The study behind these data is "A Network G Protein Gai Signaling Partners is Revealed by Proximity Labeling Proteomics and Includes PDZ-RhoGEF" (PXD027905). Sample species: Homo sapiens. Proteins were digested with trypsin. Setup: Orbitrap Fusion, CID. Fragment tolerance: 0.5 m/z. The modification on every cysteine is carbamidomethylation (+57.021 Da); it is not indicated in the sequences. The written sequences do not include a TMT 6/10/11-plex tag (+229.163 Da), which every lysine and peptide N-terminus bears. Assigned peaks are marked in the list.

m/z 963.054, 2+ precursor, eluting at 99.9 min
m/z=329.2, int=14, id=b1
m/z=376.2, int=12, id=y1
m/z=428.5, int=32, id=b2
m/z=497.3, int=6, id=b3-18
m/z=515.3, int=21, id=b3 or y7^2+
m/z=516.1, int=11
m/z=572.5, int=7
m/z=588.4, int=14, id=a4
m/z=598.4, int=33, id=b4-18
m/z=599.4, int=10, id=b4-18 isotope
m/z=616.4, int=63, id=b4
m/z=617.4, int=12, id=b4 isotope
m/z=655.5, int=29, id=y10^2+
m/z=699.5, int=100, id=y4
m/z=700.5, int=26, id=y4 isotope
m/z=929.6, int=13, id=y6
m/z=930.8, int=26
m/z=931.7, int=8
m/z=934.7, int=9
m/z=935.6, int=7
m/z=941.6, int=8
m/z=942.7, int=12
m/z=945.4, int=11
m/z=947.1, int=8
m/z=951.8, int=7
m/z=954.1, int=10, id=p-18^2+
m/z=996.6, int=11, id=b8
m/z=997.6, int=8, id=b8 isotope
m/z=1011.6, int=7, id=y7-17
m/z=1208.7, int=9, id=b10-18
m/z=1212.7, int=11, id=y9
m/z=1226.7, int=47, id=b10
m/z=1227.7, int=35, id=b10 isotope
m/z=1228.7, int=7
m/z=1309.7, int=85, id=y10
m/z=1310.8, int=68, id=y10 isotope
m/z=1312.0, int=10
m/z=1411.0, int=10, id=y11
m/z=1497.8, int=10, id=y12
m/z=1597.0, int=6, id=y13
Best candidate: VVSTPPSVTEPPEK, near certain, 99%
PTMs: only the fixed ones; Formula: C81[13C]8H147N17[15N]2O27; Calculated mass: 1924.0923 Da; Explained intensity: 84%; Bonds covered: 8 of 13; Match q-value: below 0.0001; Organism: Homo sapiens; Neutral mass: 1924.093 Da; Order not shown by the fragments: P6-V8, T9-E10, P11-E13